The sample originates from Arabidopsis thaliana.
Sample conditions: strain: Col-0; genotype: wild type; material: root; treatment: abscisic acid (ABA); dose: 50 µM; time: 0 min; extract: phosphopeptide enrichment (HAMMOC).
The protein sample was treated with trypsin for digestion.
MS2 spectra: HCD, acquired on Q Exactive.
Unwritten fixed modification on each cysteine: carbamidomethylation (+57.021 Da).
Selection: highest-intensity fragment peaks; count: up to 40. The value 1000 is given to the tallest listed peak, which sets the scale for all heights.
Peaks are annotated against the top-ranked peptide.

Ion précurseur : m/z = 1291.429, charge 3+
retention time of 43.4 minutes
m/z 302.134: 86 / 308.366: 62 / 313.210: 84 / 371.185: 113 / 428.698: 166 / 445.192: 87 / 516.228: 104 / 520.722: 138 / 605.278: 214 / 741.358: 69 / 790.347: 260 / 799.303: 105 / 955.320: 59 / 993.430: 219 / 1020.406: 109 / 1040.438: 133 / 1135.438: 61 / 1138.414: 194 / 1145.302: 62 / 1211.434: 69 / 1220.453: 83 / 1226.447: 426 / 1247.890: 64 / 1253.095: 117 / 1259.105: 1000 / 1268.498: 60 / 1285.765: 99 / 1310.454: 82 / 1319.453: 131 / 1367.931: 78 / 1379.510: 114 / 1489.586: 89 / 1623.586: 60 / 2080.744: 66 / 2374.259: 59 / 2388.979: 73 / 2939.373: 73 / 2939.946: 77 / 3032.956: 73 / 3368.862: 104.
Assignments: 1020.406 y8, 1135.438 y9 +D, 1379.510 y11 +ED, 1623.586 y13 +ED, 1367.931 y22++, 313.210 b2 +RR, 741.358 b6, 371.185 b6++, 428.698 b7++ +D, 1138.414 b9 +S[+79.9663]D, 1040.438 b9-H3PO4, 520.722 b9-H3PO4++, 799.303 b14-H3PO4++, 1285.765 prec-NH3+++
Proposed sequence: RRPTDDDS[+79.9663]DPDDDDET[+79.9663]EDEDEDDEEEDDLDR
Estimated confidence: probable, 90%
Competing matches: n/a
PTMs: phosphorylation on S8 and phosphorylation on T16; Calculated mass: 3871.2658 Da; Bonds covered: 8 of 30; Measured neutral mass: 3871.265 Da